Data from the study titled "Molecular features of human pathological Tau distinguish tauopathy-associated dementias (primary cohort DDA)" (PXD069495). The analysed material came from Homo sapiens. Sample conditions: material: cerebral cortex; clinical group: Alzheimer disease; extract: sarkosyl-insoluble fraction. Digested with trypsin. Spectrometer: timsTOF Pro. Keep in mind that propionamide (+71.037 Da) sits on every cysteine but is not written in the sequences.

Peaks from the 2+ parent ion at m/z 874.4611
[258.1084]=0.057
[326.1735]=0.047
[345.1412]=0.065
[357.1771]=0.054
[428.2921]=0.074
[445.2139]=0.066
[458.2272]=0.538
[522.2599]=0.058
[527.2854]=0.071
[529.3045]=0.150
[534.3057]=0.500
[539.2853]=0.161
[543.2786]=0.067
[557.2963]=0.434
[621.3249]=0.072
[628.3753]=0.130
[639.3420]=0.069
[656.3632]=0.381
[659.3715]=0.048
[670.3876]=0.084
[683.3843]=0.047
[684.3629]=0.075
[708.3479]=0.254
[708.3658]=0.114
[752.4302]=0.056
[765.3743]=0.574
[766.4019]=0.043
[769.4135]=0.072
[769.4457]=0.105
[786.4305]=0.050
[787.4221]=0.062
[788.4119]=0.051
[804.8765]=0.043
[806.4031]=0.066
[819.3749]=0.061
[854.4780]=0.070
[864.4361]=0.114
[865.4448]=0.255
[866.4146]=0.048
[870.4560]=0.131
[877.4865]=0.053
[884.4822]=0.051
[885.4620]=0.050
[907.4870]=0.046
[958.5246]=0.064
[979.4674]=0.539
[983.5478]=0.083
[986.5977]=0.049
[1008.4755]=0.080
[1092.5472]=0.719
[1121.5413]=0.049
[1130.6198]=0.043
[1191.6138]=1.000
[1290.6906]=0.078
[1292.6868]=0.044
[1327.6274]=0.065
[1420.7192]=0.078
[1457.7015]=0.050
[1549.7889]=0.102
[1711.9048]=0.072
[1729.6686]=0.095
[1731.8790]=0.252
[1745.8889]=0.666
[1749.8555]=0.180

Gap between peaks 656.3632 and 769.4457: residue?
A residue mass of 113.0841, that of leucine or isoleucine (L/I), matches the observed gap of 113.0825.

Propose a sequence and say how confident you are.
LSQEVVLDVGCPYVR
ID confidence: secure

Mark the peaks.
{"internal QE": 258.1084, "internal SQE": 345.1412, "internal QEV": 357.1771, "b4": 458.2272, "y4": 534.3057, "b5-H2O": 539.2853, "b5": 557.2963, "b6-NH3": 639.3420, "b6": 656.3632, "y5": 708.3479, "b7-NH3": 752.4302, "y6": 765.3743, "b7": 769.4457, "y7": 864.4361, "prec-H2O(2+)": 865.4448, "b8": 884.4822, "y8": 979.4674, "b9": 983.5478, "y9": 1092.5472, "y10": 1191.6138, "y11": 1290.6906, "b13-NH3": 1457.7015}

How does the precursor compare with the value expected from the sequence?
The m/z should be 874.4560 in theory, so the error is +5.8 ppm.

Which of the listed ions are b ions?
b4, b5, b6, b7, b8 and b9.

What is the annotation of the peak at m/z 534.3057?
The peak at m/z 534.3057 is assigned to y4, which represents the last 4 residues (PYVR), charge 1+.